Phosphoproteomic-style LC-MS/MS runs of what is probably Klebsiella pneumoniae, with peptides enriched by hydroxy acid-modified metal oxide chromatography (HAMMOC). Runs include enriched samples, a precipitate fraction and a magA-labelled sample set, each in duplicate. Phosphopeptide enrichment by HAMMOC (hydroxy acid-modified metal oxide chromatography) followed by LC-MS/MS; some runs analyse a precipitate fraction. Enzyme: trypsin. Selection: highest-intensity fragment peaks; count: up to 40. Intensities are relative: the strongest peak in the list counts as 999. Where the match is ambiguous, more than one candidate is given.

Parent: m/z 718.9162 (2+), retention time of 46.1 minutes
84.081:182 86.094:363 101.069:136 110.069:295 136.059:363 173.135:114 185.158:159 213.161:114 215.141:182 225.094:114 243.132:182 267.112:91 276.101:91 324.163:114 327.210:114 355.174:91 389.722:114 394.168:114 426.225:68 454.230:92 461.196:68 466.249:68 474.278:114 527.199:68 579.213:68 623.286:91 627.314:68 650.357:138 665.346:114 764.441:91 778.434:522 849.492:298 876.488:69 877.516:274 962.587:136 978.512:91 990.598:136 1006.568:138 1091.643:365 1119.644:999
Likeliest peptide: IGRPPEQVLEIVS
P(correct): 0.99
Chemical formula: C64H109N17O20 | Calculated mass: 1435.8035 Da | Precursor mass error: +10.0 ppm | Bonds covered: 5 of 12 | Observed mass: 1435.818 Da
Marked peaks: 324.16 -> internal PPE; 355.17 -> internal PEQ; 389.72 -> b7(2+); 650.36 -> b6; 778.43 -> b7; 877.52 -> b8; 962.59 -> a9; 990.60 -> b9; 1091.64 -> a10; 1119.64 -> b10